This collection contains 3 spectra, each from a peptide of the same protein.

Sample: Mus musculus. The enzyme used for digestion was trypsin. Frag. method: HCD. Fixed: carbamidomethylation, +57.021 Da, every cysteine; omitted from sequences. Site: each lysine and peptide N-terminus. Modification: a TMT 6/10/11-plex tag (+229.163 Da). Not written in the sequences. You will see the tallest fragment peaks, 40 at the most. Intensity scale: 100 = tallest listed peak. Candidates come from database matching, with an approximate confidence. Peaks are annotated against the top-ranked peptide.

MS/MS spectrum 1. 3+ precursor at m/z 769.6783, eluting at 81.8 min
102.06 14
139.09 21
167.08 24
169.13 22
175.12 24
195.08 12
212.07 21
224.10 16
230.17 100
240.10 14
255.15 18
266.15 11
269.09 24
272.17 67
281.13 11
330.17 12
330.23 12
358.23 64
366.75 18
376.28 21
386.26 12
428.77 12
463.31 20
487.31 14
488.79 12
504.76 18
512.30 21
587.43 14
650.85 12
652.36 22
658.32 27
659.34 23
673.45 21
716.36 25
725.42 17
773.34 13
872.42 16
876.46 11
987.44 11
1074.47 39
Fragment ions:
175.12  y1 +R
272.17  y2 +P
658.32  y5 +QEE
773.34  y6 +D
872.42  y7 +V
987.44  y8 +D
1074.47  y9 +S
358.23  b1 +Q
512.30  b3 +PG
659.34  b4 +M[Oxidation]
716.36  b5 +G
255.15  y2-NH3
652.36  b5-CH4SO
330.23  a1
102.06  imm(E)
230.17  whole tag
Shortlist:
- QPGM[Oxidation]GPGS[Phospho]PVSDVDQEEPR, confident

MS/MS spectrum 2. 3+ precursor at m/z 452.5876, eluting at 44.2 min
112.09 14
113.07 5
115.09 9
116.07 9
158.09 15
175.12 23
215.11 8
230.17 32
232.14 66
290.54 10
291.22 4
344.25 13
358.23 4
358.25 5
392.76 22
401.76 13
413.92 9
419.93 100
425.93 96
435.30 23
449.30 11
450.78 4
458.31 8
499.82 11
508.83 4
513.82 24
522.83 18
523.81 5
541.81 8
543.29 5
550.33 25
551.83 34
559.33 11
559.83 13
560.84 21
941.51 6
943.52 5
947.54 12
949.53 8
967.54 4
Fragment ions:
175.12  y1 +R
232.14  y2 +G
358.23  b1 +Q
358.25  b2²⁺ +K
158.09  y1-NH3
215.11  y2-NH3
543.29  y5-H3PO4
450.78  y6-H3PO4²⁺
392.76  b3-H3PO4²⁺
449.30  b4-H3PO4²⁺
513.82  b5-H3PO4²⁺
419.93  parent-H3PO4³⁺
112.09  imm(R-NH3)
230.17  whole tag
Shortlist:
- QKS[Phospho]LEGR, confident

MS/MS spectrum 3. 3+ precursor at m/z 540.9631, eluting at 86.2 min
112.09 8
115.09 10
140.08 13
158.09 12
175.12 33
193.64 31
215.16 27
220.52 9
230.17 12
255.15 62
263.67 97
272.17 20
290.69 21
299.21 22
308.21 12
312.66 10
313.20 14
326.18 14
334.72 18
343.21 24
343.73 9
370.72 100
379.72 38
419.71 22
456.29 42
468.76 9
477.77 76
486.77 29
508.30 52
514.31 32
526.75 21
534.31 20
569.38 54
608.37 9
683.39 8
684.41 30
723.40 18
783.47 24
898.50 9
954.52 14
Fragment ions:
175.12  y1 +R
272.17  y2 +P
343.21  y3 +A
456.29  y4 +L
569.38  y5 +L
684.41  y6 +D
783.47  y7 +V
898.50  y8 +D
193.64  b1²⁺ +R
312.66  b3²⁺ +AS[Phospho]
419.71  b5²⁺ +VD
526.75  b7²⁺ +VD
158.09  y1-NH3
255.15  y2-NH3
326.18  y3-NH3
263.67  b3-H3PO4²⁺
313.20  b4-H3PO4²⁺
370.72  b5-H3PO4²⁺
954.52  b7-H3PO4
477.77  b7-H3PO4²⁺
534.31  b8-H3PO4²⁺
508.30  parent-H3PO4³⁺
112.09  imm(R-NH3)
230.17  whole tag
Shortlist:
- RAS[Phospho]VDVDLLAPR, confident

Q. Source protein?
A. Phospholipid phosphatase-related protein type 3 (Plppr3, Q7TPB0).

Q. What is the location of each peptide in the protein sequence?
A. RASVDVDLLAPR (349-360), QKSLEGR (411-417), QPGMGPGSPVSDVDQEEPR (634-652).

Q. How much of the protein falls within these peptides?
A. 38 of the 716 residues, or 5%.